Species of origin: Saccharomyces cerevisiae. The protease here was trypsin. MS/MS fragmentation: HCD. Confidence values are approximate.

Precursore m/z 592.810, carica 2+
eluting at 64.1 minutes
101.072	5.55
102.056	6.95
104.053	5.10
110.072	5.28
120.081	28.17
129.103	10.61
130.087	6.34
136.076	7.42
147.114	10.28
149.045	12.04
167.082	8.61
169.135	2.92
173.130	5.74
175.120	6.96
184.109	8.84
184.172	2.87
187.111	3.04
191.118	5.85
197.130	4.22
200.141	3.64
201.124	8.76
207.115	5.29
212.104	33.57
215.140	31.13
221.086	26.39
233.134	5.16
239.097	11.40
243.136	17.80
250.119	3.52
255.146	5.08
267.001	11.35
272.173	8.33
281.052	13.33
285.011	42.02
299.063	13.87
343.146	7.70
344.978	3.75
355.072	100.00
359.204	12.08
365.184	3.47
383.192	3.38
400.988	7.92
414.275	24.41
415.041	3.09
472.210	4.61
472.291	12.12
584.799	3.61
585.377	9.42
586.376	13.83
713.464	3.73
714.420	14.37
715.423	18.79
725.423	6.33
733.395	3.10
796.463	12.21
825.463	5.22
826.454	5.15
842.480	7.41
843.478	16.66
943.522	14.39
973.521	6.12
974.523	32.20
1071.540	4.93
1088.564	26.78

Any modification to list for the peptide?
None to report.

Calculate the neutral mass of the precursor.
The neutral mass is 1183.605 Da, from (m/z − 1.00728) × 2.

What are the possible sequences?
1. PNMQELLSPR [0.99]

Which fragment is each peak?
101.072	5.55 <Imm-Q>
102.056	6.95 <Imm-E>
104.053	5.10 <Imm-M>
110.072	5.28 <unassigned>
120.081	28.17 <unassigned>
129.103	10.61 <unassigned>
130.087	6.34 <unassigned>
136.076	7.42 <unassigned>
147.114	10.28 <unassigned>
149.045	12.04 <unassigned>
167.082	8.61 <unassigned>
169.135	2.92 <unassigned>
173.130	5.74 <unassigned>
175.120	6.96 <y1>
184.109	8.84 <a2>
184.172	2.87 <unassigned>
187.111	3.04 <unassigned>
191.118	5.85 <unassigned>
197.130	4.22 <unassigned>
200.141	3.64 <unassigned>
201.124	8.76 <unassigned>
207.115	5.29 <unassigned>
212.104	33.57 <b2>
215.140	31.13 <unassigned>
221.086	26.39 <unassigned>
233.134	5.16 <unassigned>
239.097	11.40 <unassigned>
243.136	17.80 <unassigned>
250.119	3.52 <unassigned>
255.146	5.08 <y2-NH3>
267.001	11.35 <unassigned>
272.173	8.33 <y2>
281.052	13.33 <unassigned>
285.011	42.02 <unassigned>
299.063	13.87 <unassigned>
343.146	7.70 <b3>
344.978	3.75 <unassigned>
355.072	100.00 <unassigned>
359.204	12.08 <y3>
365.184	3.47 <unassigned>
383.192	3.38 <unassigned>
400.988	7.92 <unassigned>
414.275	24.41 <unassigned>
415.041	3.09 <unassigned>
472.210	4.61 <unassigned>
472.291	12.12 <y4>
584.799	3.61 <unassigned>
585.377	9.42 <y5>
586.376	13.83 <unassigned>
713.464	3.73 <unassigned>
714.420	14.37 <y6>
715.423	18.79 <unassigned>
725.423	6.33 <unassigned>
733.395	3.10 <unassigned>
796.463	12.21 <unassigned>
825.463	5.22 <unassigned>
826.454	5.15 <unassigned>
842.480	7.41 <y7>
843.478	16.66 <unassigned>
943.522	14.39 <unassigned>
973.521	6.12 <y8>
974.523	32.20 <unassigned>
1071.540	4.93 <unassigned>
1088.564	26.78 <unassigned>

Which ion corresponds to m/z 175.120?
You are looking at y1 at m/z 175.120, which corresponds to the last residue (R), charge 1+.